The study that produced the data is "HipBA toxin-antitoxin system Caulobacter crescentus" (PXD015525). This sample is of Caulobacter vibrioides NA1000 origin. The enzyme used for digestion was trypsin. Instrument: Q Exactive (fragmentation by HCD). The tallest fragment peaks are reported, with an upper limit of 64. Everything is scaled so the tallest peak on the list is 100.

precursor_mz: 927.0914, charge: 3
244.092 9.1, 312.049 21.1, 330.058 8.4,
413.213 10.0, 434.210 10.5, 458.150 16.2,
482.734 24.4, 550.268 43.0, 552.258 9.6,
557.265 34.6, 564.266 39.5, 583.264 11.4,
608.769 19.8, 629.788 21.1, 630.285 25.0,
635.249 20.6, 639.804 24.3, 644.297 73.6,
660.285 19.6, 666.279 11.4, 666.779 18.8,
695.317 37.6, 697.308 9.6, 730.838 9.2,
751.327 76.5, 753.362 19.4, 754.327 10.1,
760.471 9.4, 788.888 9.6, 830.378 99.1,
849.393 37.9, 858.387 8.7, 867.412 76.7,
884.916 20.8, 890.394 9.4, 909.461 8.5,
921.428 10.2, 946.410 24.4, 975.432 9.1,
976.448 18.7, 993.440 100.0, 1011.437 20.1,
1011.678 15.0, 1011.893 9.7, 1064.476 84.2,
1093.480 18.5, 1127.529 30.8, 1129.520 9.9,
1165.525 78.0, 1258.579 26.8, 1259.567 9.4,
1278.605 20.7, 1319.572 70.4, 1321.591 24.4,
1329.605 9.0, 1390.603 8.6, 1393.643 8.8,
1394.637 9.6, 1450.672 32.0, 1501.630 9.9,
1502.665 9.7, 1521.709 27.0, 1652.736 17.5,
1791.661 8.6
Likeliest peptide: IGPGQHYNPYMAGDLTAYWSGSHEK
Certainty: confident
Modified residues: none
Precursor error: +1.0 ppm
Intensity explained: 69%
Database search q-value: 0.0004
From protein: Cytochrome c1 (CCNA_00507, A0A0H3C704)
Protein positions: 176-200
Order taken from the database: I1-Y7, G21-S22, H23-K25
What each peak is: int. AGD at 244.09; y_3 at 413.21; b_8++ at 434.21; b_9++ at 482.73; y_5 at 557.27; b_10++ at 564.27; y_10++ at 583.26; b_11++ at 629.79; b_11++ M+1 at 630.29; int. PYMAGD at 635.25; y_11++ at 639.80; y_6 at 644.30; int. PGQHYN at 697.31; b_14++ at 751.33; b_7 at 753.36; y_7 at 830.38; b_8-H2O at 849.39; b_16++ at 858.39; b_8 at 867.41; b_17-H2O++ at 884.92; prec-NH3+++ at 921.43; b_18++ at 975.43; y_8 at 993.44; y_9 at 1064.48; b_10 at 1127.53; y_10 at 1165.53; b_11 at 1258.58; y_11 at 1278.61; b_12 at 1329.61; y_12 at 1393.64; y_12 M+1 at 1394.64; y_13 at 1450.67; b_14 at 1501.63; y_14 at 1521.71; y_15 at 1652.74